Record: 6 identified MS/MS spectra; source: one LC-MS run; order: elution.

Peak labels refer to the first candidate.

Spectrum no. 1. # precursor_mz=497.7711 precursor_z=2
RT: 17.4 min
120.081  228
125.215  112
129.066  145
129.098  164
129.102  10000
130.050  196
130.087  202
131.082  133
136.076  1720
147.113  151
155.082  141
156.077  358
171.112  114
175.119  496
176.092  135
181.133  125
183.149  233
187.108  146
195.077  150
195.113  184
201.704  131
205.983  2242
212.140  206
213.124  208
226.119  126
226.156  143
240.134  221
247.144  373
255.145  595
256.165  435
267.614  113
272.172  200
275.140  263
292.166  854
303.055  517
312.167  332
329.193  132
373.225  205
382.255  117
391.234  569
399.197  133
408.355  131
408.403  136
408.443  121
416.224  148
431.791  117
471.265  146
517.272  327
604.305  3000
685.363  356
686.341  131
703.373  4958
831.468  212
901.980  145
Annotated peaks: 175.119 is y1 +R, 272.172 is y2 +P, 329.193 is y3 +G, 416.224 is y4 +S, 517.272 is y5 +T, 604.305 is y6 +S, 703.373 is y7 +V, 831.468 is y8 +K, 292.166 is b2 +YK, 391.234 is b3 +V, 255.145 is y2-NH3, 312.167 is y3-NH3, 399.197 is y4-NH3, 685.363 is y7-H2O, 686.341 is y7-NH3, 275.140 is b2-NH3, 373.225 is b3-H2O, 155.082 is int. GP, 187.108 is int. VS, 136.076 is imm. Y
ID: YKVSTSGPR
How sure: very high
Cleavages seen: 8 of 8
Protein match: Keratin, type II cytoskeletal 8 (KRT8, P05787)

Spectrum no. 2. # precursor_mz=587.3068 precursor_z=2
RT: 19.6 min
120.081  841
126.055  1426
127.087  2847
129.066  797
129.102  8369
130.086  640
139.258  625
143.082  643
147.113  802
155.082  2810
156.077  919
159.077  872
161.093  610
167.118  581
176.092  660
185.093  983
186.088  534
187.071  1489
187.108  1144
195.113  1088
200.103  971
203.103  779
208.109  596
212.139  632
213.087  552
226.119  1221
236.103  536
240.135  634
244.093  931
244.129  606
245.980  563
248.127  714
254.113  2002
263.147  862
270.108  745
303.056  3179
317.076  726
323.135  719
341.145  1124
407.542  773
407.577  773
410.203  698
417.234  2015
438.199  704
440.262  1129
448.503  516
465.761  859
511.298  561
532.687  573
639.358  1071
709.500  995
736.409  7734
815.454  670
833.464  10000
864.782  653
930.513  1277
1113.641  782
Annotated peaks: 187.108 is y2 +PA, 440.262 is y4 +PR, 511.298 is y5 +A, 639.358 is y7 +GA, 736.409 is y8 +P, 833.464 is y9 +P, 417.234 is y9++, 930.513 is y10 +P, 465.761 is y10++, 187.071 is b2 +DA, 244.093 is b3 +G, 341.145 is b4 +P, 438.199 is b5 +P, 323.135 is b4-H2O, 159.077 is a2, 410.203 is a5, 127.087 is int. GP-CO, 129.066 is int. AG, 143.082 is int. AA, 155.082 is int. GP, 167.118 is int. PP-CO, 195.113 is int. PP, 200.103 is int. GAA, 226.119 is int. AGP, 240.135 is int. AAP
ID: DAGPPPGAAPRPA
How sure: very high
Cleavages seen: 8 of 12
Protein match: Beta-1,3-N-acetylglucosaminyltransferase lunatic fringe (LFNG, Q8NES3)

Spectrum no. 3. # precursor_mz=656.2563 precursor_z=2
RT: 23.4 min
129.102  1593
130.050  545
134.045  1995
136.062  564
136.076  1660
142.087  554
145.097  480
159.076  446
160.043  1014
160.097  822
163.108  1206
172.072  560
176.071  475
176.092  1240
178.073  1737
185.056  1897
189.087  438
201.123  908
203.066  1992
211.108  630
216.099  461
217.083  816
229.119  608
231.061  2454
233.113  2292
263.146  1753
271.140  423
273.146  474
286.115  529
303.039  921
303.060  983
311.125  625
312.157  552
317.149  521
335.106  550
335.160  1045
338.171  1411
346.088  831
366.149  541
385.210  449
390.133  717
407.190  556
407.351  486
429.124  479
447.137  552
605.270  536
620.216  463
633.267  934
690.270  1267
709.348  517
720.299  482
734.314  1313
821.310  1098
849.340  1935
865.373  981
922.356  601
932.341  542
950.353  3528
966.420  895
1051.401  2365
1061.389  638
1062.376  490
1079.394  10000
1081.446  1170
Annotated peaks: 134.045 is y1 +D, 233.113 is y2 +V, 865.373 is y7, 966.420 is y8 +T, 1081.446 is y9 +D, 231.061 is b2 +DD, 346.088 is b3 +D, 447.137 is b4 +T, 690.270 is b6 +SR, 821.310 is b7 +M, 950.353 is b8 +E, 1079.394 is b9 +E, 429.124 is b4-H2O, 932.341 is b8-H2O, 1061.389 is b9-H2O, 1062.376 is b9-NH3, 203.066 is a2, 922.356 is a8, 1051.401 is a9, 189.087 is int. TS, 201.123 is int. EV-CO, 211.108 is int. EV-H2O, 217.083 is int. DT, 229.119 is int. EV, 390.133 is int. MEE
ID: DDDTSRMEEVD
How sure: very high
Cleavages seen: 8 of 10
Protein match: Heat shock protein HSP 90-alpha (HSP90AA1, P07900)

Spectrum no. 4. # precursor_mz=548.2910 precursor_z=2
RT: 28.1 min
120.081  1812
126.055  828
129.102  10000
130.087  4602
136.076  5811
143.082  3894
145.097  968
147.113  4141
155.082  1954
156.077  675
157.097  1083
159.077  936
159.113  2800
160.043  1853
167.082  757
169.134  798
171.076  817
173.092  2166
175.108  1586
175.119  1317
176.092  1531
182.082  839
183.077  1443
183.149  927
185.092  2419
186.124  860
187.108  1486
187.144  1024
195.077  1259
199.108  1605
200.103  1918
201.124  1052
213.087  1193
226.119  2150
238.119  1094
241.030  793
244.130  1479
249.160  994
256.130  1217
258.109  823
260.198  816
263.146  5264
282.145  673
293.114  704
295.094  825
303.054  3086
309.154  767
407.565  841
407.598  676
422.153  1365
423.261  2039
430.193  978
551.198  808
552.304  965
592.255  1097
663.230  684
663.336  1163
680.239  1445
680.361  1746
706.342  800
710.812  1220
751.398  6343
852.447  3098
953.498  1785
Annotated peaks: 147.113 is y1 +K, 260.198 is y2 +L, 423.261 is y3 +Y, 552.304 is y4 +E, 680.361 is y5 +Q, 751.398 is y6 +A, 852.447 is y7 +T, 953.498 is y8 +T, 143.082 is b2 +AA, 244.130 is b3 +T, 129.102 is y1-H2O, 130.087 is y1-NH3, 663.336 is y5-NH3, 226.119 is b3-H2O, 430.193 is int. TAQE, 136.076 is imm. Y
ID: AATTAQEYLK
How sure: very high
Cleavages seen: 8 of 9
Protein match: Villin-1 (VIL1, P09327)

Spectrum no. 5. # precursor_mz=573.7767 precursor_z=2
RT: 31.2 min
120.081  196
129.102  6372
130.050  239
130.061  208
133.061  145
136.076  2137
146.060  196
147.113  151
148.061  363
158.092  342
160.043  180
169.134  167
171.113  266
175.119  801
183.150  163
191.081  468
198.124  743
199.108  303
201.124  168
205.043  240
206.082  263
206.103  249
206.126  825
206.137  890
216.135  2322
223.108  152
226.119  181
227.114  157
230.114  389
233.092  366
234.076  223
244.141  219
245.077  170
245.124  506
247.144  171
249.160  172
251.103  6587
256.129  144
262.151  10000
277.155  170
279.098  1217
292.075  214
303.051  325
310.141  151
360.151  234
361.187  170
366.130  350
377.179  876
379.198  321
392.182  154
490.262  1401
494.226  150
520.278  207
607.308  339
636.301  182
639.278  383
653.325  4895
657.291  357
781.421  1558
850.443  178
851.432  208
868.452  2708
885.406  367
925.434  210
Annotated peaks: 175.119 is y1 +R, 262.151 is y2 +S, 377.179 is y3 +D, 490.262 is y4 +L, 653.325 is y5 +Y, 781.421 is y6 +K, 868.452 is y7 +S, 279.098 is b2 +DY, 366.130 is b3 +S, 494.226 is b4 +K, 657.291 is b5 +Y, 885.406 is b7 +LD, 158.092 is y1-NH3, 244.141 is y2-H2O, 245.124 is y2-NH3, 360.151 is y3-NH3, 636.301 is y5-NH3, 850.443 is y7-H2O, 851.432 is y7-NH3, 639.278 is b5-H2O, 251.103 is a2, 198.124 is int. SK-H2O, 216.135 is int. SK, 249.160 is int. YL-CO, 277.155 is int. YL, 361.187 is int. YSK-H2O, 379.198 is int. YSK, 392.182 is int. YLD, 520.278 is int. KYLD, 136.076 is imm. Y
ID: DYSKYLDSR
How sure: very high
Cleavages seen: 7 of 8
Protein match: Pro-glucagon (GCG, P01275)

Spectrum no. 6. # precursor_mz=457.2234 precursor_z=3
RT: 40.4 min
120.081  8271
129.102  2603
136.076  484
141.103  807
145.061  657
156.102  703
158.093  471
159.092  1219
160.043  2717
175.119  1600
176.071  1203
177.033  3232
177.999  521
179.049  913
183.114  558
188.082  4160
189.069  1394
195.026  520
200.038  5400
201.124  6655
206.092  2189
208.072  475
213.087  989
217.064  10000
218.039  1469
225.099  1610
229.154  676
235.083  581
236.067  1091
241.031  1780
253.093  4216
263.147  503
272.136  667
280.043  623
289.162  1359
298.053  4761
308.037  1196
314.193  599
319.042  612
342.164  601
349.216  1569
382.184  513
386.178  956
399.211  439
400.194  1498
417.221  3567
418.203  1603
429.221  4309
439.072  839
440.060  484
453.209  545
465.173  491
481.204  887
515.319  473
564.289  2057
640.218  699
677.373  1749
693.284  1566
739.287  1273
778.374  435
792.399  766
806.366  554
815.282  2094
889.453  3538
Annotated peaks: 175.119 is y1 +R, 289.162 is y2 +N, 417.221 is y3 +Q, 564.289 is y4 +F, 677.373 is y5 +L, 792.399 is y6 +D, 889.453 is y7 +P, 481.204 is b4, 693.284 is b6 +PD, 806.366 is b7 +L, 158.093 is y1-NH3, 272.136 is y2-NH3, 399.211 is y3-H2O, 400.194 is y3-NH3, 201.124 is a2, 453.209 is a4, 778.374 is a7, 465.173 is int. DHPD, 120.081 is imm. F
ID: DLDHPDLFQNR
How sure: very high
Cleavages seen: 7 of 10
Protein match: Secretogranin-2 (SCG2, P13521)

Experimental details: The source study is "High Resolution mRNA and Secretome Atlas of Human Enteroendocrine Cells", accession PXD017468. The sample is from Homo sapiens. Recorded for this sample: material: organoid conditioned medium; treatment: forskolin; dose: 10 µM; time: 24 h secretion after 5 days differentiation; extract: 10 kDa filtrate, endogenous peptides. The proteins were cleaved with trypsin. Instrument: Q Exactive HF, HCD.